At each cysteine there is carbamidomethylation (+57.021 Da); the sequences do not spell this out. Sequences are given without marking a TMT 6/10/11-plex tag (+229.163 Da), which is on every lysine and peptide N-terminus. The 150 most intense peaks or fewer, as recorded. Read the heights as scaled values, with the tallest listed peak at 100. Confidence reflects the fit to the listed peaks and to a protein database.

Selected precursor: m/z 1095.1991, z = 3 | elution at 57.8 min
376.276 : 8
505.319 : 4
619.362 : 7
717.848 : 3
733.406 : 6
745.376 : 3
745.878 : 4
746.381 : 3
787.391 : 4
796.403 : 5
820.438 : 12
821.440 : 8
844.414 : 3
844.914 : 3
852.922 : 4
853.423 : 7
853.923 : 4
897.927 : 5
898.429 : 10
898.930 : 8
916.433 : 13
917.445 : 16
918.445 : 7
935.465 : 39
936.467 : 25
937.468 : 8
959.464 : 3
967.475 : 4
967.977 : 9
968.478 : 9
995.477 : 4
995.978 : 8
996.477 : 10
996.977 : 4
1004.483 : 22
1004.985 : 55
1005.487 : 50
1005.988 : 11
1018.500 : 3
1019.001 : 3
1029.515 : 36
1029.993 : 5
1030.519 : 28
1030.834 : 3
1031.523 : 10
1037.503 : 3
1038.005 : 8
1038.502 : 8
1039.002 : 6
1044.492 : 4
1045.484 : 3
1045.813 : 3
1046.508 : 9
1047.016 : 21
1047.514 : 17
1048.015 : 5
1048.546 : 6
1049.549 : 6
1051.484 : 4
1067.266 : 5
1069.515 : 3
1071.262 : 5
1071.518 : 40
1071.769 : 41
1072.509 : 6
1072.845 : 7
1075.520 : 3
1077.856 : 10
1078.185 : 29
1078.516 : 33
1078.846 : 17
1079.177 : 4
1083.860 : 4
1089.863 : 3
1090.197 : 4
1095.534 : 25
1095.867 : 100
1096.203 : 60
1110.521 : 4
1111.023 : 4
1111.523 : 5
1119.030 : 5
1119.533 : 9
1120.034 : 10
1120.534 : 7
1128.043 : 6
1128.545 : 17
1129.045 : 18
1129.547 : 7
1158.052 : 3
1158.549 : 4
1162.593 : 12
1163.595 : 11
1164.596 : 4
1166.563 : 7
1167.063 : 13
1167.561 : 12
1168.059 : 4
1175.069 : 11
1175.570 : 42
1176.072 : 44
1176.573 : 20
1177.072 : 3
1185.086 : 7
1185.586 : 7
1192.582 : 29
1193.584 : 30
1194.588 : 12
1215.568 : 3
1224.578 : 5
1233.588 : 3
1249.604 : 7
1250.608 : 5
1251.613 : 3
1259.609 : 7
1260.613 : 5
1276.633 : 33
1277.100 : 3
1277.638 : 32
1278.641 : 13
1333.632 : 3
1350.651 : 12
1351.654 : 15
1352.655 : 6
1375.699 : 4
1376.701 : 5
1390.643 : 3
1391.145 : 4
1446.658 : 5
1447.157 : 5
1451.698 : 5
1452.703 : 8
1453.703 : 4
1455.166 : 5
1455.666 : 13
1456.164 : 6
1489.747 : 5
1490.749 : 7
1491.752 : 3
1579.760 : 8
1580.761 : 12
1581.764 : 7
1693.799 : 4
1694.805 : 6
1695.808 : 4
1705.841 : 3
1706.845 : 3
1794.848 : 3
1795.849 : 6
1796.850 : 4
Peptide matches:
#1 NNNNTEIYGTTQNTNVNNIDSNNEK (prob. 99%)
Modifications: only the fixed ones | Elemental formula: C128[13C]8H217N39[15N]2O53 | Intensity explained: 46% | Bond coverage: 20 of 24 | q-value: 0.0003 | Protein match: Protein phosphatase PPM8, putative (PF3D7_1135100, Q8II13) | Organism: Plasmodium falciparum | Observed mass: 3282.575 Da
Annotated peaks: y1 376.276, y2 505.319, y3 619.362, y4 733.406, y5 820.438, y6 935.465, y7 1048.546, y8 1162.593, y9 1276.633, y10 1375.699, y11 1489.747, y11(2+) 745.376, y13(2+) 852.922, y15(2+) 967.475, y17(2+) 1046.508, y18(2+) 1128.043, b5 787.391, b6 916.433, b7 1029.515, b8 1192.582, b9 1249.604, b10 1350.651, b11 1451.698, b12 1579.760, b13 1693.799, b14 1794.848, y6-H2O 917.445, y9-NH3 1259.609, y13-NH3(2+) 844.414, y17-H2O(2+) 1037.503, y17-NH3(2+) 1038.005, y18-H2O(2+) 1119.030, y18-NH3(2+) 1119.533, b6-H2O 898.429, b10-NH3 1333.632, y11(2+) M+1 745.878, y11(2+) M+2 746.381, y5 M+1 821.440, y13-NH3(2+) M+1 844.914, y13(2+) M+1 853.423, y13(2+) M+2 853.923, y6-H2O M+1 918.445, y6 M+1 936.467, y6 M+2 937.468, y15(2+) M+1 967.977, y15(2+) M+2 968.478, b7 M+1 1030.519, b7 M+2 1031.523, y17-NH3(2+) M+1 1038.502, y17-NH3(2+) M+2 1039.002, y17(2+) M+1 1047.016, y17(2+) M+2 1047.514, y17(2+) M+3 1048.015, y7 M+1 1049.549, y18-NH3(2+) M+1 1120.034, y18-NH3(2+) M+2 1120.534, y8 M+1 1163.595, y8 M+2 1164.596, b8 M+1 1193.584, b8 M+2 1194.588, b9 M+1 1250.608, b9 M+2 1251.613, y9-NH3 M+1 1260.613, y9 M+1 1277.638, y9 M+2 1278.641, b10 M+1 1351.654, b10 M+2 1352.655, y10 M+1 1376.701, b11 M+1 1452.703, b11 M+2 1453.703, y11 M+1 1490.749, y11 M+2 1491.752, b12 M+1 1580.761, b12 M+2 1581.764, b13 M+1 1694.805, b13 M+2 1695.808, b14 M+1 1795.849, b14 M+2 1796.850

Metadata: Taxonomy: Plasmodium falciparum 3D7. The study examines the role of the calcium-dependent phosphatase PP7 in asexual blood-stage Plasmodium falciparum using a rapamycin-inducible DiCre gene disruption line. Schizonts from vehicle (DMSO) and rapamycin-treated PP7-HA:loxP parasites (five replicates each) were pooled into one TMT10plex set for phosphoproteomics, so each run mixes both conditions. Recorded for this sample: strain: 3D7 DiCre PP7-HA:loxP; material: schizonts (saponin-lysed parasite pellet); medium: RPMI 1640 with Albumax II in human erythrocytes; extract: SMOAC phosphopeptide enrichment, basic reversed-phase fractionation; tmt channels: vehicle (DMSO) vs rapamycin-induced PP7 disruption, 5 each; fraction: fraction 4. Peptides were generated by digestion with trypsin. Peptides were fragmented with CID and the spectra were recorded on Orbitrap Eclipse.